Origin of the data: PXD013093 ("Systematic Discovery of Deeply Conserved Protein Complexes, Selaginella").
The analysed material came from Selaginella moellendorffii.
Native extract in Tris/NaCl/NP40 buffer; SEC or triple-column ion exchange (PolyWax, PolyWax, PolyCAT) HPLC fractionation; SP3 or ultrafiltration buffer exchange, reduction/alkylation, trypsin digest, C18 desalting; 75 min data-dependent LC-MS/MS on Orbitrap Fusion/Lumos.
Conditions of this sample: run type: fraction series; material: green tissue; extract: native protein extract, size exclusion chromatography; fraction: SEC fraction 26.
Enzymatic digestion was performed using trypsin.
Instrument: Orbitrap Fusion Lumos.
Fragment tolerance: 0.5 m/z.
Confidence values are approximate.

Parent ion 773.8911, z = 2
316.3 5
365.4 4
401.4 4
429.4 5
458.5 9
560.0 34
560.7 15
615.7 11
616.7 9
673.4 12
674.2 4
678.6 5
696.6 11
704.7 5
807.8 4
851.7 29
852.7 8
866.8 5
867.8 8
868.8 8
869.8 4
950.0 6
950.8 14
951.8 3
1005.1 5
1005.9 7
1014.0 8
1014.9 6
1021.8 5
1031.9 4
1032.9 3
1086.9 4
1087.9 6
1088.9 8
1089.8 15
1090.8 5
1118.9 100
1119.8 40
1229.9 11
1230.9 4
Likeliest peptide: EGEIPAVFM(ox)VPWR (99%)
PTMs: oxidation on M9; Formula: C72H107N17O19S; Mass error: +1.7 ppm; Matched intensity: 65%; Bonds covered: 7 of 12; Protein's organism: Selaginella moellendorffii
Ion assignments:
* 458.5 = y3
* 704.7 = y5
* 851.7 = y6
* 950.8 = y7
* 1021.8 = y8
* 1118.9 = y9
* 560.0 = y9++
* 316.3 = b3
* 429.4 = b4
* 696.6 = b7
* 1089.8 = b10
* 678.6 = b7-H2O
* 401.4 = a4
* 852.7 = y6 13C
* 951.8 = y7 13C
* 1090.8 = b10 13C
* 1119.8 = y9 13C